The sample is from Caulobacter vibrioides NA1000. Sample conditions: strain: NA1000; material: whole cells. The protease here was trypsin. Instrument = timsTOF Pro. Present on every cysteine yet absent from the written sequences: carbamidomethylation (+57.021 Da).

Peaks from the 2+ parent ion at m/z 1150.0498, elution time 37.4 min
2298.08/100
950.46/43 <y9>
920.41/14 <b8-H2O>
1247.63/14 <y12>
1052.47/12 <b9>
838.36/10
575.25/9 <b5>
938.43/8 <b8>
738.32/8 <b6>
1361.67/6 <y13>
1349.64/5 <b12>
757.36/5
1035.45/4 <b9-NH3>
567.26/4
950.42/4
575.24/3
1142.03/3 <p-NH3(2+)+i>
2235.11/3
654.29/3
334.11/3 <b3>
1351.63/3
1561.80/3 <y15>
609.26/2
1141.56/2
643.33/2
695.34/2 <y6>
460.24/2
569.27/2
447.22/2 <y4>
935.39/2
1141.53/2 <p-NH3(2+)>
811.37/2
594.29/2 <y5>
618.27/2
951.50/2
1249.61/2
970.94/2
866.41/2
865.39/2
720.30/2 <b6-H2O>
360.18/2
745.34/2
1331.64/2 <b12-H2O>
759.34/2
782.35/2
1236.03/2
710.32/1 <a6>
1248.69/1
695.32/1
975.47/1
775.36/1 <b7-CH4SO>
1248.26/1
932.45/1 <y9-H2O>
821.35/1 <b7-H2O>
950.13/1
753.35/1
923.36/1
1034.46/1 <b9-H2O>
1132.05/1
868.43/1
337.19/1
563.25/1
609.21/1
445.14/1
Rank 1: GEM[Oxidation]LQYTVNPSIPASTFNADK (90%)
Chemical formula: C100H155N25O35S | Calculated mass: 2298.0838 Da | Mass error: +0.5 ppm | Explained intensity: 45% | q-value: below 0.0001 | Source protein: TonB dependent receptor (CCNA_03615, A0A0H3CDK2) | Measured neutral mass: 2298.085 Da | Stretches of unproven order: G1-M3, L4-Q5, T7-V8, P10-I12, P13-S15, N18-K21